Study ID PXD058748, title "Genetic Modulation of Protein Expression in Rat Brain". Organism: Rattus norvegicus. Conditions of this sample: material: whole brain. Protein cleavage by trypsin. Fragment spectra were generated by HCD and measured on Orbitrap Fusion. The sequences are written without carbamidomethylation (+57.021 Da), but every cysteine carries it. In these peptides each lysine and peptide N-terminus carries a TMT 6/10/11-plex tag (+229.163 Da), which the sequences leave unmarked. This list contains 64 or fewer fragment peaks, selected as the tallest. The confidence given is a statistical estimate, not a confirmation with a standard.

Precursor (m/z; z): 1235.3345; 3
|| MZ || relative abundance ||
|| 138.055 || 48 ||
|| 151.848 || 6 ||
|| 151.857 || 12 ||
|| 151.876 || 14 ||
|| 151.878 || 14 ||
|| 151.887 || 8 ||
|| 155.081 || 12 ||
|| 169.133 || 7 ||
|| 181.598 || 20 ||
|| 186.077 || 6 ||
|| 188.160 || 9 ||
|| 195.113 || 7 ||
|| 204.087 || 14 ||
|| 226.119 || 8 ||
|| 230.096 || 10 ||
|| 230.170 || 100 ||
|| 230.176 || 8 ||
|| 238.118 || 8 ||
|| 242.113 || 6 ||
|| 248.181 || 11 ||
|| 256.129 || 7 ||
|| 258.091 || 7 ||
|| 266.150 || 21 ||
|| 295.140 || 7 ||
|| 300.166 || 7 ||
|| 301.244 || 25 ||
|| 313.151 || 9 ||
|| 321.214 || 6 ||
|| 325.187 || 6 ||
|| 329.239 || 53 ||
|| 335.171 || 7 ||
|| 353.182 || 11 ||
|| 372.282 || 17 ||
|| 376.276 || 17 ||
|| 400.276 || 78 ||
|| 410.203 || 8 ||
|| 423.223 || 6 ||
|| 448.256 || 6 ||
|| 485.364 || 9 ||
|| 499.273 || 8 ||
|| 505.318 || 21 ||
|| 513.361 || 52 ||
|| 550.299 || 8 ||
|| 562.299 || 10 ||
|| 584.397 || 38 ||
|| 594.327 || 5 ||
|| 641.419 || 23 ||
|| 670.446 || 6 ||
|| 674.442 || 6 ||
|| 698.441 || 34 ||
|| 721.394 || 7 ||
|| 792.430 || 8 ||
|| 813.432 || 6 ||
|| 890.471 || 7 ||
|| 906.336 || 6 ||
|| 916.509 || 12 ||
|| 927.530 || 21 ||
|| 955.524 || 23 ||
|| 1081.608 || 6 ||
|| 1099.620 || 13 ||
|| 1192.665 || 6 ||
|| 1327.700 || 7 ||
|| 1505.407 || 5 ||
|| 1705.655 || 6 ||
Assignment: VALAGGPCPPASGPASGPVPGPPVERPPLATDEK
Match confidence: 90%
PTMs: only the fixed ones
Chemical formula: C159[13C]8H269N41[15N]2O49S
Matched intensity: 70%
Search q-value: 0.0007
Protein: F-box/LRR-repeat protein 16 (Fbxl16, Q5MJ12)
Location: 67-100
Species: Rattus norvegicus
Neutral mass: 3702.982 Da
Order not shown by the fragments: P7-C8, P9-V19, P20-R26, P27-L29, T31-D32
What each peak is:
GP internal	155.081
PP internal	195.113
GPA internal	226.119
PC-CO internal	230.096
intact tag	230.170
PAS-H2O internal	238.118
SGP internal	242.113
PAS internal	256.129
PC internal	258.091
PPA internal	266.150
a1	301.244
PASG internal	313.151
b1	329.239
PPAS internal	353.182
a2	372.282
y1	376.276
b2	400.276
PPASG internal	410.203
PPVE internal	423.223
PVPGP internal	448.256
a3	485.364
y2	505.318
b3	513.361
b4	584.397
b5	641.419
a6	670.446
b6	698.441
y4	721.394
y5	792.430
y15++	916.509
a8	927.530
b8	955.524
y8-H2O	1081.608
y8	1099.620